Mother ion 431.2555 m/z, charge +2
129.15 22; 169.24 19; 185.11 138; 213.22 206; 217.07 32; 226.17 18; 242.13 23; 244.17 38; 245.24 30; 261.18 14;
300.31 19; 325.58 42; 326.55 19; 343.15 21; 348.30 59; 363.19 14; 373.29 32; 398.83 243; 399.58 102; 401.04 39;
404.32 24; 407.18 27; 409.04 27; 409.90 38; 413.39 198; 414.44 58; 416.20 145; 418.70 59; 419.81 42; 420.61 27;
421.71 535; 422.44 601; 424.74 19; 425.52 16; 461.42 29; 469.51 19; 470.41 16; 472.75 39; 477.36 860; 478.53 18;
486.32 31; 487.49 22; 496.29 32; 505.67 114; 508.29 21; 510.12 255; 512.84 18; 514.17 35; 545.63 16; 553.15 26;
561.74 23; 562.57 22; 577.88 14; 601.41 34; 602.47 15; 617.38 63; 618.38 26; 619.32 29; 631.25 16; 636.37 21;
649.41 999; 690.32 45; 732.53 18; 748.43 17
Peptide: LVSTISNK (99%)
Mods: none
Theoretical neutral mass: 860.4967 Da
Bond coverage: 4 of 7
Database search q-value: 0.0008
Ions assigned: 261.18 (y(2)); 348.30 (y(3)); 461.42 (y(4)); 649.41 (y(6)); 213.22 (b(2)); 601.41 (b(6)); 129.15 (y(1)-H2O); 244.17 (y(2)-NH3); 496.29 (b(5)-H2O); 185.11 (a(2)); 373.29 (a(4)); 422.44 (p-H2O++); 602.47 (b(6) iso1)

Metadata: Organisms in this study: Bathymodiolus thermophilus and Bathymodiolus azoricus. Sample conditions: material: gill tissue. Proteins were subjected to digestion with trypsin. Fragments were measured at unit resolution, so match them within 0.5 m/z.